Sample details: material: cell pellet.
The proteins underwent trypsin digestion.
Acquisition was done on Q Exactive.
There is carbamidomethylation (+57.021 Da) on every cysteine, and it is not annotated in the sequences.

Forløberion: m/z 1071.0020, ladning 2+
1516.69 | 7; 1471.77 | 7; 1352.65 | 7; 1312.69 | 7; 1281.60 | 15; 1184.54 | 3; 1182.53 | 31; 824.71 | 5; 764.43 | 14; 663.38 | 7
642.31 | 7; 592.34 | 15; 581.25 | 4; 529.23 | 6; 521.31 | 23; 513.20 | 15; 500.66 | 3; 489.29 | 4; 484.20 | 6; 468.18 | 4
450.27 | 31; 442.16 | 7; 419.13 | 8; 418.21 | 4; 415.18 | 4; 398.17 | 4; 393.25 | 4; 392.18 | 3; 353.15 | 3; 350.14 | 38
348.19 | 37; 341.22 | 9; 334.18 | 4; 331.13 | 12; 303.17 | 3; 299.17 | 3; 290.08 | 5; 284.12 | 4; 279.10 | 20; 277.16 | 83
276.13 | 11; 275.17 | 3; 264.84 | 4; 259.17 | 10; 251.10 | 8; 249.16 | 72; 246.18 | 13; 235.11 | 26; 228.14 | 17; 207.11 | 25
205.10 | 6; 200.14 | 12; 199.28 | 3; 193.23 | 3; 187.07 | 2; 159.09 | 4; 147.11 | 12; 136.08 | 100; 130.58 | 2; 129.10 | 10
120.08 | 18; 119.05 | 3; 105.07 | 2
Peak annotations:
120.08	imm. F
129.10	y1-H2O
136.08	imm. Y
147.11	y1
205.10	int(GF)
207.11	int(YA-CO)
235.11	int(YA)
246.18	y2
249.16	a2
251.10	int(YD-CO)
276.13	int(AGF)
277.16	b2
279.10	int(YD)
290.08	int(CE)
348.19	b3
350.14	int(AYD)
393.25	y3
398.17	int(YAY)
419.13	int(CEE)
442.16	int(YDY)
450.27	y4
513.20	int(YAYD)
521.31	y5
592.34	y6
663.38	y7
764.43	y8
1182.53	y11
1281.60	y12
1352.65	y13
Proposed sequence: LYAYDYAVCEETAAAGFVK
Assignment confidence: 99%
PTMs: only the fixed ones; Calculated monoisotopic mass: 2139.9823 Da; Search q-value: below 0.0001; Residues whose order the peaks leave open: L1-Y2, Y4-Y6, C9-E11